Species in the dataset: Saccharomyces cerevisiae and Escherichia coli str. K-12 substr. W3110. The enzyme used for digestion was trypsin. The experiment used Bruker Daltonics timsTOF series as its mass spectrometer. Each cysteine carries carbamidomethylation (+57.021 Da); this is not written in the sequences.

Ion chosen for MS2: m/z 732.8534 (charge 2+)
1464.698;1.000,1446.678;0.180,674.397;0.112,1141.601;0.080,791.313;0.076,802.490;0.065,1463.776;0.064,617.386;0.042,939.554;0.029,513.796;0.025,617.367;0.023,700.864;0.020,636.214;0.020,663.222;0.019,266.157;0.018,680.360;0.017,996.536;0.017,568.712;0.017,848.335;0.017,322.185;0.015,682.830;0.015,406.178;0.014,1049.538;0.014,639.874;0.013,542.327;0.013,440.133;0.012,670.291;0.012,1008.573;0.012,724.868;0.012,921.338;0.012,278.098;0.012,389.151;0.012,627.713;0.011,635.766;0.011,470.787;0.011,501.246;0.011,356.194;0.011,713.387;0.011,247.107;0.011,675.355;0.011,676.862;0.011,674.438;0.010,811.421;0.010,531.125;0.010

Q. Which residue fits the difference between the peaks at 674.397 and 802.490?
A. A residue mass of 128.095, that of lysine (K), matches the observed gap of 128.093.

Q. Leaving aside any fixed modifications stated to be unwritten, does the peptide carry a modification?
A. No, there is none to report.

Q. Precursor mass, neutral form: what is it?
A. In daltons, 1463.692, from (m/z − 1.00728) × 2.

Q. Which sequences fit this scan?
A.
  CYDSHKGPVVFR, probability 0.99

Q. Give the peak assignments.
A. 322.185 y2+, 513.796 y9++, 617.386 y5+, 663.222 b5+, 674.397 y6+, 791.313 b6+, 802.490 y7+, 848.335 b7+, 939.554 y8+, 1008.573 y9-H2O+, 1141.601 y10+, 1464.698 precursor+